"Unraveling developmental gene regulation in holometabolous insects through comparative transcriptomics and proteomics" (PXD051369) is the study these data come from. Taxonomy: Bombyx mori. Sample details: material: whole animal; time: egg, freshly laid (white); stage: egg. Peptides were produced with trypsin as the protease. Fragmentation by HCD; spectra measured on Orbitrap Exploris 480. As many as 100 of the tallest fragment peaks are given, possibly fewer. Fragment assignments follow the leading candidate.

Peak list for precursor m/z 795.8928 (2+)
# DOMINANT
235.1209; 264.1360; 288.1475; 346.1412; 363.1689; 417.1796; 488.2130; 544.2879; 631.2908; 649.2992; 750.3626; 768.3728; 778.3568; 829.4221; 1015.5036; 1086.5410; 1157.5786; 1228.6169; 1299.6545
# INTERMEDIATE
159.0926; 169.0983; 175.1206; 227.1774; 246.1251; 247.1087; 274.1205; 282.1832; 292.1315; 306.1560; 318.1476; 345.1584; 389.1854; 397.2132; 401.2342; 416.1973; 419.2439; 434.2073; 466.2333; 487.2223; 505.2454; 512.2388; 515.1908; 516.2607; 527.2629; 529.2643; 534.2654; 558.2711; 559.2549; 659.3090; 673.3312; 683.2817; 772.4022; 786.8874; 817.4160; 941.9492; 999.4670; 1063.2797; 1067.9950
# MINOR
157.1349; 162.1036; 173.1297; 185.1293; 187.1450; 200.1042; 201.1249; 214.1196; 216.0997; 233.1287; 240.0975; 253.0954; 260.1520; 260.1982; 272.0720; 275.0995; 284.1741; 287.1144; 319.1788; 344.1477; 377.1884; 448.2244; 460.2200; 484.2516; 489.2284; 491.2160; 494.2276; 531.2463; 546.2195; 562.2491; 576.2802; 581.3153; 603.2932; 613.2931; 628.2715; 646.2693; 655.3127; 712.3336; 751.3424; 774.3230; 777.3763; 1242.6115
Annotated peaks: immonium W 159.0926, y1 175.1206, AAA internal 214.1196, AGS internal 216.0997, a2 264.1360, b2-H2O 274.1205, b2 292.1315, y3 319.1788, b3-H2O 345.1584, b3-NH3 346.1412, b3 363.1689, b4-H2O 416.1973, b4-NH3 417.1796, b4 434.2073, b5-NH3 488.2130, b5 505.2454, y6-NH3 527.2629, y6 544.2879, b6-H2O 558.2711, b6-NH3 559.2549, b6 576.2802, y7 673.3312, y8 772.4022, prec-H2O++ 786.8874, y9 829.4221, y10 1015.5036, y11 1086.5410, y12 1157.5786, y13 1228.6169, y14 1299.6545
Possible peptides: {"QYAAAAWGVEPGAGSR": "near certain, 99%"}
PTMs: none; Molecular formula: C70H103N21O22; Theoretical neutral mass: 1589.7587 Da; Precursor mass error: +7.8 ppm; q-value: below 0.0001; Order taken from the database: Q1-Y2, P11-A13, G14-S15